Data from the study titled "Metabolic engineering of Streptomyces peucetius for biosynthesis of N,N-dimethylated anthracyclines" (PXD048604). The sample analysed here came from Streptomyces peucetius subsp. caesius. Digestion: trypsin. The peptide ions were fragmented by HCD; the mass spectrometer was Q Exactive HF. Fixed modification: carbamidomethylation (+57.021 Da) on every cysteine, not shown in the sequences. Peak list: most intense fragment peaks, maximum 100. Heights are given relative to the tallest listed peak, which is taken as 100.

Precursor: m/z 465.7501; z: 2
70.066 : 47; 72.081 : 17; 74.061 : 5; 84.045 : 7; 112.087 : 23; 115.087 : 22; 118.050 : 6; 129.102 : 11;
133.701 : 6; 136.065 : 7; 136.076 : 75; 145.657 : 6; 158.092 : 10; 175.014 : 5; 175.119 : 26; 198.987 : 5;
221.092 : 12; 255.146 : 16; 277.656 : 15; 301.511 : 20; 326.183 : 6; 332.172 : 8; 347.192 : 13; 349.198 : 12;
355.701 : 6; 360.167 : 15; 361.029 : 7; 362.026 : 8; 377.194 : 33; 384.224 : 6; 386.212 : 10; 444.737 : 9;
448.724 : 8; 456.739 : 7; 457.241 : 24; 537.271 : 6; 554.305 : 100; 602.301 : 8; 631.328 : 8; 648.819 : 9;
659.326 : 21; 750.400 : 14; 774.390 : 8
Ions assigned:
- y1, 175.12
- y4, 386.21
- y6, 554.31
- y6^2, 277.66
- y7^2, 355.70
- b2, 221.09
- b3, 377.19
- b6, 602.30
- b7, 659.33
- y1-17, 158.09
- y2-17, 255.15
- y6-17, 537.27
- y7-17^2, 347.19
- y8-17, 750.40
- b3-17, 360.17
- a3, 349.20
- a7, 631.33
- parent-18^2, 456.74
- parent-17^2, 457.24
- imm. P, 70.07
- imm. R-17, 112.09
- imm. Y, 136.08
Peptide: YGRPAGGPR, probability 0.99
Calculated monoisotopic mass: 929.4831 Da; Cleavages seen: 6 of 8; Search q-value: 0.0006; Precursor neutral mass: 929.486 Da